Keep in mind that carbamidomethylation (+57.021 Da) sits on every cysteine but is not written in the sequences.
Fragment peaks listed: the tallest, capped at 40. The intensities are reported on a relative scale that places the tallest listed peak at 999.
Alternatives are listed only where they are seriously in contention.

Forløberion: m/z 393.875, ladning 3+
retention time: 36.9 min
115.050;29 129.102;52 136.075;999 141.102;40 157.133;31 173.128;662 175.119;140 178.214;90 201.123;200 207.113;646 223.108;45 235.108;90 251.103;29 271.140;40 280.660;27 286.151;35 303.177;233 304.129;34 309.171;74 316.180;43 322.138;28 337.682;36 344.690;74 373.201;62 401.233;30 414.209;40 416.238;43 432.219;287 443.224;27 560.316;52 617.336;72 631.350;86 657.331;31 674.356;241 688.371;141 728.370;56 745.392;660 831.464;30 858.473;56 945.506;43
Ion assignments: 175.119: y1 +R | 303.177: y2 +Q | 432.219: y3 +E | 674.356: y4 +K[GG] | 337.682: y4++ | 745.392: y5 +A | 373.201: y5++ | 858.473: y6 +L | 945.506: y7 +S | 235.108: b2 +AY | 322.138: b3 +S | 286.151: y2-NH3 | 414.209: y3-H2O | 657.331: y4-NH3 | 728.370: y5-NH3 | 304.129: b3-H2O | 207.113: a2 | 173.128: internal SL-CO | 201.123: internal SL | 223.108: internal YS-CO | 251.103: internal YS | 443.224: internal AK[GG]E | 136.075: immonium Y
Possible sequences:
  AYSLAK[GG]EQR, 0.98
Mods: a diglycine remnant of ubiquitin on K6
Molecular formula: C50H82N16O17
Monoisotopic mass: 1178.6044 Da
Backbone bonds with an ion: 7 of 8
Protein: E3 ubiquitin-protein ligase CHIP (STUB1, Q9UNE7)
Species: Homo sapiens
Measured neutral mass: 1178.603 Da
Order not shown by the fragments: A1-Y2

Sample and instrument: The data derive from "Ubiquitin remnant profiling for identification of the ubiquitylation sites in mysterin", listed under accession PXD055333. Origin (species): Homo sapiens. Recorded for this sample: strain: HEK293T; material: cells; genotype: mysterin RING finger mutant (H4014N) overexpression; extract: K-ε-GG ubiquitin remnant peptide enrichment. Peptides were produced with trypsin as the protease. Which instrument and fragmentation? Orbitrap Fusion Lumos and HCD.